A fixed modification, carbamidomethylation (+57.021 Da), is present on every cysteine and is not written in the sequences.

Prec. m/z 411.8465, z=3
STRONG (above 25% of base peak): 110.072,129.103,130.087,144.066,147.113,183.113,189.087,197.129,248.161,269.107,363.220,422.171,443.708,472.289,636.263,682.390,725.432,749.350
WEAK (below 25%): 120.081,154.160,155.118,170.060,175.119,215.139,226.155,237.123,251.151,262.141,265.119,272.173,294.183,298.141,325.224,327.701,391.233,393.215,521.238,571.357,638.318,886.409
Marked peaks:
110.072,immonium H
129.103,y1-H2O+
130.087,y1-NH3+
147.113,y1+
189.087,a2+
262.141,y2+
422.171,y3+
443.708,y7++
521.238,y4+
636.263,y5+
749.350,y6+
886.409,y7+
Rank 1: DTMHLDVCDK, high
Modified residues: only the fixed ones | Chemical formula: C49H80N14O19S2 | Share of listed intensity explained: 39% | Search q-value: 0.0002 | Protein match: Large ribosomal subunit protein bL31 (rpmE, Q9KNQ2) | Residues: 31-40 | Measured neutral mass: 1232.518 Da

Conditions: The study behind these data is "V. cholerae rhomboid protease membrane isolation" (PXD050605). The sample was prepared from Vibrio cholerae O1 biovar El Tor str. N16961. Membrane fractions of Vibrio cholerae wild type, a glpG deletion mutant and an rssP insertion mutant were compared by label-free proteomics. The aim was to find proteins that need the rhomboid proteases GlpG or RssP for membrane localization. Conditions of this sample: strain: N16961; material: membrane fraction; fraction: gel band 10. The proteins had been digested by trypsin. Instrument used: Orbitrap Fusion Lumos.